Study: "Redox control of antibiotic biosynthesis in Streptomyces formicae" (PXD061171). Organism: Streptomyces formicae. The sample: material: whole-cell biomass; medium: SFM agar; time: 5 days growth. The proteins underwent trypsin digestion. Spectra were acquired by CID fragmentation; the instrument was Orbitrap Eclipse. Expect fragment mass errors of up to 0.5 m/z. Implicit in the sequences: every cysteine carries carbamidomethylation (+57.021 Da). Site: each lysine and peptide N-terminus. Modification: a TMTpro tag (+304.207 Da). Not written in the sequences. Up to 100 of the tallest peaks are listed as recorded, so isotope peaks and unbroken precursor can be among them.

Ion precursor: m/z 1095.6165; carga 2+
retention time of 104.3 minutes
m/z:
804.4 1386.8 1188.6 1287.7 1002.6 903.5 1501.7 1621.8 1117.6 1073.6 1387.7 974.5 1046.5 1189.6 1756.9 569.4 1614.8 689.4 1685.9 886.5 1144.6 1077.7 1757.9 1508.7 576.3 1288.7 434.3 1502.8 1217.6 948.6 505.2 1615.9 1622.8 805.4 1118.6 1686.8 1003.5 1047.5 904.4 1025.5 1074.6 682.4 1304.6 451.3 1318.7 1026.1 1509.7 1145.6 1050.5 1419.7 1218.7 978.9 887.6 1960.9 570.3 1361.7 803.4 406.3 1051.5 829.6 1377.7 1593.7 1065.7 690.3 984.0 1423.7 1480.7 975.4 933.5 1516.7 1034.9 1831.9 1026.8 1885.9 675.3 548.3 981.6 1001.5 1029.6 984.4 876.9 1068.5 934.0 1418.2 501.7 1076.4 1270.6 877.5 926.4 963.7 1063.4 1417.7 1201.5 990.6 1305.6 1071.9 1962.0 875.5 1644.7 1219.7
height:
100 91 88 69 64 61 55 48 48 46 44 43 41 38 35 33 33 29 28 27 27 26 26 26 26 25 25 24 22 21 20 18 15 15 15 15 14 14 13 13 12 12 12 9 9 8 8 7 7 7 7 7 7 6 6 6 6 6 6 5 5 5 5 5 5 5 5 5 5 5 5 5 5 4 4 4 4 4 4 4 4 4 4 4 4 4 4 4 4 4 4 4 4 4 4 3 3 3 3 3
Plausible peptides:
  EAALDVVAACGFLPLAIR [firm, 99%]
Modifications: only the fixed ones | Theoretical neutral mass: 2189.2203 Da | Mass error: -0.8 ppm | Intensity explained: 84% | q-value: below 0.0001 | Observed mass: 2189.218 Da | Residues whose order the peaks leave open: P14-L15, A16-R18
Fragment assignments:
y5: 569.4
y6: 682.4
y7: 829.6
y8: 886.5
y9: 1046.5
y10: 1117.6
y11: 1188.6
y12: 1287.7
y13: 1386.8
y14: 1501.7
y15: 1614.8
y16: 1685.9
y17: 1756.9
b1: 434.3
b2: 505.2
b3: 576.3
b4: 689.4
b5: 804.4
b6: 903.5
b7: 1002.6
b8: 1073.6
b9: 1144.6
b10: 1304.6
b11: 1361.7
b12: 1508.7
b13: 1621.8
b15: 1831.9
y9-NH3: 1029.6
y12-NH3: 1270.6
a1: 406.3
a3: 548.3
a6: 875.5
a7: 974.5
a12: 1480.7
y5 isotope: 570.3
b4 isotope: 690.3
b5 isotope: 805.4
y8 isotope: 887.6
b6 isotope: 904.4
b7 isotope: 1003.5
y9 isotope: 1047.5
b8 isotope: 1074.6
y10 isotope: 1118.6
b9 isotope: 1145.6
y11 isotope: 1189.6
y12 isotope: 1288.7
b10 isotope: 1305.6
y13 isotope: 1387.7
y14 isotope: 1502.8
b12 isotope: 1509.7
y15 isotope: 1615.9
b13 isotope: 1622.8
y16 isotope: 1686.8
y17 isotope: 1757.9